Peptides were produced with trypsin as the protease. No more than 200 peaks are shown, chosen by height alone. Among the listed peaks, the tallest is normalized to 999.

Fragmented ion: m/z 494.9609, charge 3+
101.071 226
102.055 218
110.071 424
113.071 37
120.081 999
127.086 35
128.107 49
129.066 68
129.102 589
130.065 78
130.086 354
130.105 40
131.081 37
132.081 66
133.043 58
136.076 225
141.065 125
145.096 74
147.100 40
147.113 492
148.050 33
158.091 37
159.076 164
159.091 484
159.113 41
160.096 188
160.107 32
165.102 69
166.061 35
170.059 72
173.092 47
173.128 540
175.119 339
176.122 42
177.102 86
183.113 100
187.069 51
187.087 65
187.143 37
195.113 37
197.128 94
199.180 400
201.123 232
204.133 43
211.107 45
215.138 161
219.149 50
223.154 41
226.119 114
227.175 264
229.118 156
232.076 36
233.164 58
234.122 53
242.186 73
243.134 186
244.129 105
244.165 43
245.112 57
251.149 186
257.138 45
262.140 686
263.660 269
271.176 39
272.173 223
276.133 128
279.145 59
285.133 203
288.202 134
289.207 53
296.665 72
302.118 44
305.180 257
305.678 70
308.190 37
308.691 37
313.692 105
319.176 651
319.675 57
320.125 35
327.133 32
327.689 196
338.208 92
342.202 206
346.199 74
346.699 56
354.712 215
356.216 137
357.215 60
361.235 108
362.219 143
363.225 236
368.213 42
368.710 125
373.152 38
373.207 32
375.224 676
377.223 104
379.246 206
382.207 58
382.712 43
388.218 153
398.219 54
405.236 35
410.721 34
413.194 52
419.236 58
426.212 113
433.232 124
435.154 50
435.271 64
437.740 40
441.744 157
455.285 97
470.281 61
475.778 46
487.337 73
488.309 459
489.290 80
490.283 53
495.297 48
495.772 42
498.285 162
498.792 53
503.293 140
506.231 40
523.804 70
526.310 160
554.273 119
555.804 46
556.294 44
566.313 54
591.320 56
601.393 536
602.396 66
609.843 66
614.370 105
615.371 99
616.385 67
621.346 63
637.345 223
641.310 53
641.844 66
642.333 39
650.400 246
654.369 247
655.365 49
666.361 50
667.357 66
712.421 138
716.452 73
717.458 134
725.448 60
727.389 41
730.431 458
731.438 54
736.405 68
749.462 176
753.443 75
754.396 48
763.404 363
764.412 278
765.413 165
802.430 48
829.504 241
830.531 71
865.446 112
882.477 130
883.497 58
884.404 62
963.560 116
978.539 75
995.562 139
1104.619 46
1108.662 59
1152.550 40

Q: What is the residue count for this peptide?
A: Its length is 12 residues.

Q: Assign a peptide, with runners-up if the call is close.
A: KLHFQVELLLDK, secure, 99%

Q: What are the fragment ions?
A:
- 147.113: y1
- 262.140: y2
- 375.224: y3
- 488.309: y4
- 601.393: y5
- 730.431: y6
- 829.504: y7
- 1104.619: y9
- 621.346: y10²⁺
- 242.186: b2
- 379.246: b3
- 526.310: b4
- 263.660: b4²⁺
- 654.369: b5
- 327.689: b5²⁺
- 753.443: b6
- 377.223: b6²⁺
- 882.477: b7
- 441.744: b7²⁺
- 995.562: b8
- 498.285: b8²⁺
- 1108.662: b9
- 129.102: y1-H2O
- 130.086: y1-NH3
- 244.129: y2-H2O
- 245.112: y2-NH3
- 357.215: y3-H2O
- 712.421: y6-H2O
- 470.281: y8-H2O²⁺
- 361.235: b3-H2O
- 362.219: b3-NH3
- 637.345: b5-NH3
- 319.176: b5-NH3²⁺
- 736.405: b6-NH3
- 368.213: b6-H2O²⁺
- 368.710: b6-NH3²⁺
- 865.446: b7-NH3
- 433.232: b7-NH3²⁺
- 978.539: b8-NH3
- 725.448: a6
- 489.290: precursor-NH3³⁺
- 199.180: int. LL-CO
- 201.123: int. VE-CO
- 211.107: int. VE-H2O
- 215.138: int. EL-CO
- 223.154: int. LH-CO
- 227.175: int. LL
- 229.118: int. VE
- 243.134: int. EL
- 251.149: int. LH
- 257.138: int. HF-CO
- 276.133: int. FQ
- 285.133: int. HF
- 338.208: int. ELL-H2O
- 342.202: int. VEL
- 356.216: int. ELL
- 398.219: int. LHF
- 413.194: int. HFQ
- 455.285: int. VELL
- 101.071: imm. Q
- 102.055: imm. E
- 110.071: imm. H
- 120.081: imm. F
- 130.105: y1-H2O+i
- 319.675: b5-NH3²⁺+i
- 602.396: y5+i
- 731.438: y6+i

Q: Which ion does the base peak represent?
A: m/z 120.081 is assigned as imm. F, that is, the immonium ion of phenylalanine.

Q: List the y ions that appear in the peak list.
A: y1, y2, y3, y4, y5, y6, y7, y9 and y10.

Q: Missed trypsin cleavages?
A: missed=1; after K1.